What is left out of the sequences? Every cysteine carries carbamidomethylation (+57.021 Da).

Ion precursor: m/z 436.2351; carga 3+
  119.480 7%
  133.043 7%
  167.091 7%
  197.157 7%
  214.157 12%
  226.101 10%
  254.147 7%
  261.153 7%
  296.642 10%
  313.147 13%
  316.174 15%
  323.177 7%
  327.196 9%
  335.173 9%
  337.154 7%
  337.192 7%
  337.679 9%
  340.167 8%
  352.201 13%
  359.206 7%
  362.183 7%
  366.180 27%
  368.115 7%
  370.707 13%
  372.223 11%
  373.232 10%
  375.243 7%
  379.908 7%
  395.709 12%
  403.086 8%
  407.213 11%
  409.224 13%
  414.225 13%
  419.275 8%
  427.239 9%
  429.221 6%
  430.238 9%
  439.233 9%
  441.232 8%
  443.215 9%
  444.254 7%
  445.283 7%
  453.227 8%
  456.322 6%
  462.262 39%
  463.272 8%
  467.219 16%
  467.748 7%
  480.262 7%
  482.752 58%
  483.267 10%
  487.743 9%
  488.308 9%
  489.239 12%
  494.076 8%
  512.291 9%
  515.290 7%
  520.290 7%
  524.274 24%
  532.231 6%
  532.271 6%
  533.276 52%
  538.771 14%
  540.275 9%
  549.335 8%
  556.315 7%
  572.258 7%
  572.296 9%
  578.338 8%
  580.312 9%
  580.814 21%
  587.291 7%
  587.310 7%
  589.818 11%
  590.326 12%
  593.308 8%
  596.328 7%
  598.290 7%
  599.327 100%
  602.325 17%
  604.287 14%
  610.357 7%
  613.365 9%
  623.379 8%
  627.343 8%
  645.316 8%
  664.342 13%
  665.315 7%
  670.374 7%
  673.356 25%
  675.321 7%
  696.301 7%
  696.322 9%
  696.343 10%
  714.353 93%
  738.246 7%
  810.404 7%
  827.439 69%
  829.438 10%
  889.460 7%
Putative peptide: not identified

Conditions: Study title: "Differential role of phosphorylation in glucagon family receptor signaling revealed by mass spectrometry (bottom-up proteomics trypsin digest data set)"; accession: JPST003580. The analysed material came from Homo sapiens. The sample: strain: FreeStyle 293-F; material: cells; treatment: glucagon (1-29); dose: 1 µM; time: 10 min. Proteins were cut into peptides with trypsin.